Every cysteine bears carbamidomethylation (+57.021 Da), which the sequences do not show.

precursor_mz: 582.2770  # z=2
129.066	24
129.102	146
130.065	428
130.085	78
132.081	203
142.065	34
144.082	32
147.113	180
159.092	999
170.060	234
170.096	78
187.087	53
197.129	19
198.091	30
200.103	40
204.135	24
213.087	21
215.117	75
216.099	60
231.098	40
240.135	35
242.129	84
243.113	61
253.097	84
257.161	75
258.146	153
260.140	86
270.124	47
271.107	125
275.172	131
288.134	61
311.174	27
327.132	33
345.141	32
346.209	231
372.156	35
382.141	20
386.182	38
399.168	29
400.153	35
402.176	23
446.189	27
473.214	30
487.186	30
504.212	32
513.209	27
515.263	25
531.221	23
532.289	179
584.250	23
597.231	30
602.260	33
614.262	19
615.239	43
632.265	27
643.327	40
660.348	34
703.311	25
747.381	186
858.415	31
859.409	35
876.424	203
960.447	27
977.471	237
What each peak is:
147.113,y1 +K
275.172,y2 +Q
346.209,y3 +A
532.289,y4 +W
660.348,y5 +Q
747.381,y6 +S
876.424,y7 +E
977.471,y8 +T
288.134,b2 +WT
504.212,b4 +ES
632.265,b5 +Q
129.102,y1-H2O
130.085,y1-NH3
257.161,y2-H2O
258.146,y2-NH3
515.263,y4-NH3
643.327,y5-NH3
858.415,y7-H2O
960.447,y8-NH3
270.124,b2-H2O
399.168,b3-H2O
614.262,b5-H2O
615.239,b5-NH3
260.140,a2
200.103,int AQ
213.087,int TE-H2O
216.099,int SQ
231.098,int TE
327.132,int ESQ-H2O
345.141,int ESQ
386.182,int QWA
402.176,int SQW
446.189,int TESQ
473.214,int SQWA
531.221,int ESQW
159.092,immonium W
Likeliest peptide: WTESQWAQK
Confidence: 99%
Precursor error: -1.1 ppm | Explained intensity: 65% | Cleavages seen: 8 of 8 | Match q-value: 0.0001 | Taxon: Bombyx mori | Stretches of unproven order: none

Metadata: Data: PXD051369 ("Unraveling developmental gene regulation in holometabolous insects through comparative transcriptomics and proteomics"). This sample is of Bombyx mori origin. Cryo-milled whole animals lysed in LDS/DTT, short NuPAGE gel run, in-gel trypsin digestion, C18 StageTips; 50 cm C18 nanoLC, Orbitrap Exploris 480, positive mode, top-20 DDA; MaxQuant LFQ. Recorded for this sample: material: whole animal; time: egg, freshly laid (white); stage: egg. The proteins had been digested by trypsin. The peptide ions were fragmented by HCD; the mass spectrometer was Orbitrap Exploris 480.